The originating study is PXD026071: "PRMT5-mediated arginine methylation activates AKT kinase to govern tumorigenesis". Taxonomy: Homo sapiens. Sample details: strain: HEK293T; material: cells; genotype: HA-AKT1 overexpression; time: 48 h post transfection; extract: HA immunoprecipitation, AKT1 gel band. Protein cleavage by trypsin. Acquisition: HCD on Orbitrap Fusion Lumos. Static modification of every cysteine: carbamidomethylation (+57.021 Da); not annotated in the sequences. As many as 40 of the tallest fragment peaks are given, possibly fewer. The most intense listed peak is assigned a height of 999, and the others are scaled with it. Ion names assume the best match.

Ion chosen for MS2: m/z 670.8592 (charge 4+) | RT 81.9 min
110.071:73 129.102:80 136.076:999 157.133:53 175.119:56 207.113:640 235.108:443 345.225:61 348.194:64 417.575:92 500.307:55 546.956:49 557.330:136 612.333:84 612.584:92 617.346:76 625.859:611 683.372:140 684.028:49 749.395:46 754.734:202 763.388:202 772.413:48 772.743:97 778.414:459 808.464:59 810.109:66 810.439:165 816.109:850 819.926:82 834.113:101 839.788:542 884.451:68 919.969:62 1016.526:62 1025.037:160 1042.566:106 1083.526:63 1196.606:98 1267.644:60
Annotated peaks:
110.071  imm H
136.076  imm Y
175.119  y1
207.113  a2
235.108  b2
345.225  y3
348.194  b3
417.575  y11^3
500.307  y9^2
546.956  y14^3
557.330  y10^2
612.333  y22^4
612.584  y22^4 iso1
617.346  y11-NH3^2
625.859  y11^2
683.372  y12^2
754.734  y20^3
763.388  y13^2
778.414  y21^3
816.109  y22^3
819.926  y14^2
839.788  y23^3
884.451  y15^2
919.969  y16^2
1016.526  y18-NH3^2
1025.037  y18^2
1042.566  b10
Matches:
1) YALAGRPLAELCDHNAKVARELGR	0.99
Modifications: only the fixed ones | Error: +1.8 ppm | Matched intensity: 87% | Backbone bonds with an ion: 15 of 23 | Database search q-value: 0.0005 | Protein match: GATOR2 complex protein WDR24 (WDR24, Q96S15) | Neutral mass: 2679.408 Da